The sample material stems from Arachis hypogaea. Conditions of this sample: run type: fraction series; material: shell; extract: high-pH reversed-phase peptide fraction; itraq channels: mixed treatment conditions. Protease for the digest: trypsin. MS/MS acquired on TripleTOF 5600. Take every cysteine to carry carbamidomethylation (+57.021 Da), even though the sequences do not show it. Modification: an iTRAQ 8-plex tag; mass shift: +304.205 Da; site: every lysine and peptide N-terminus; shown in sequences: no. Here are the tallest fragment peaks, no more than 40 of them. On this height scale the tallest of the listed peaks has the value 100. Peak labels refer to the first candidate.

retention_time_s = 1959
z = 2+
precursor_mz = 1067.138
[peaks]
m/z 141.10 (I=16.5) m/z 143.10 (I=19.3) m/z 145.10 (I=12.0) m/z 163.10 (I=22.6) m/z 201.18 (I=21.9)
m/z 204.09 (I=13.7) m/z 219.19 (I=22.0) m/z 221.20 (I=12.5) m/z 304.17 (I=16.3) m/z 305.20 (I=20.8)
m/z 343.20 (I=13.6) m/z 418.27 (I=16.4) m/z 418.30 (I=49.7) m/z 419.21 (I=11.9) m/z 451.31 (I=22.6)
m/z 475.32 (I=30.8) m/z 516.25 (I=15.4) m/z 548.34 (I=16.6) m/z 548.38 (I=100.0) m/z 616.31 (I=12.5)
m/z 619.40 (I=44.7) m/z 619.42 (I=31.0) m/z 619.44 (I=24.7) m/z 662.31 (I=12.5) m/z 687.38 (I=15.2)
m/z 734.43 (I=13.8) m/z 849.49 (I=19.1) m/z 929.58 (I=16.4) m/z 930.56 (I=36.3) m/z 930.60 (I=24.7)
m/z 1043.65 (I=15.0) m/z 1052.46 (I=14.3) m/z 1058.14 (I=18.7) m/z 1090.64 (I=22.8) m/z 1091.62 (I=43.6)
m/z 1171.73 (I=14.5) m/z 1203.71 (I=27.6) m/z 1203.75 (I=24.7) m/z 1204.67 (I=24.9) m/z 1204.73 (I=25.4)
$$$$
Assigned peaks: 451.31: y1 +K, 548.38: y2 +P, 619.42: y3 +A, 734.43: y4 +N[Deamidated], 930.56: y6 +PV, 1043.65: y7 +I, 418.30: b1 +L, 475.32: b2 +G, 849.49: b5 +PNY, 1090.64: b7 +LQ, 1203.71: b8 +I, 1058.14: precursor-H2O++
Interpretation: LGPNYLQIPVN[Deamidated]APK
How sure: favoured
Alternative assignments: LGPNYLQLPVN[Deamidated]APK (outside chance)
Measured neutral mass: 2132.261 Da